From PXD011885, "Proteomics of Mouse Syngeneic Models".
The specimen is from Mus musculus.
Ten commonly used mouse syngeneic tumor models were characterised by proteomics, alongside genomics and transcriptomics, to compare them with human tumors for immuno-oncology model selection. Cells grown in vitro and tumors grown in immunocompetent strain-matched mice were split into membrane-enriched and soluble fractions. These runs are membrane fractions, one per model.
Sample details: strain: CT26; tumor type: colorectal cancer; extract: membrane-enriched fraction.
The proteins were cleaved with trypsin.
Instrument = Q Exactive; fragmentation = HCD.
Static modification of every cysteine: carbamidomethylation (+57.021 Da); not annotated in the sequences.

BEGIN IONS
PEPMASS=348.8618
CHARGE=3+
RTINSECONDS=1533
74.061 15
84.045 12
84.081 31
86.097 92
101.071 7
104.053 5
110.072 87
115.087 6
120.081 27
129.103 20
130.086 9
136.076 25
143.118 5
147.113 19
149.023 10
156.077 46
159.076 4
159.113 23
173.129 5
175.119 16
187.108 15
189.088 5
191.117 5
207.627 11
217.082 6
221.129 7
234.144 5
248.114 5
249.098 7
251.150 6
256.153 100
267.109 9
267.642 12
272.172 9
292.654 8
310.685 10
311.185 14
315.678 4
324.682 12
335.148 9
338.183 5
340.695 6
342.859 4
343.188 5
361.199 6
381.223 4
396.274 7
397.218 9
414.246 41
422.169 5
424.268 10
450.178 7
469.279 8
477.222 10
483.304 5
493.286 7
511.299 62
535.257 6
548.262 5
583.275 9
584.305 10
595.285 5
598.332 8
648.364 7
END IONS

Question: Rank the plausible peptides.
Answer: RPGLSHLQH [firm, 98%]

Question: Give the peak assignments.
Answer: 156.077 = y1, 397.218 = y3, 267.642 = y4(2+), 311.185 = b3, 424.268 = b4, 511.299 = b5, 256.153 = b5(2+), 648.364 = b6, 324.682 = b6(2+), 381.223 = b7(2+), 267.109 = y2-17, 493.286 = b5-18, 315.678 = b6-18(2+), 396.274 = a4, 483.304 = a5, 342.859 = precursor-18(3+), 343.188 = precursor-17(3+), 251.150 = internal-HL, 338.183 = internal-LSH, 84.045 = immonium Q-17, 86.097 = immonium L/I, 101.071 = immonium Q, 110.072 = immonium H

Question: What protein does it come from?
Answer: STEAP1 protein (Steap1, Q9CWR7), residues 40 to 48.

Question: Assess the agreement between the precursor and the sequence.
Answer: Computed m/z 348.8614, giving +1.1 ppm error.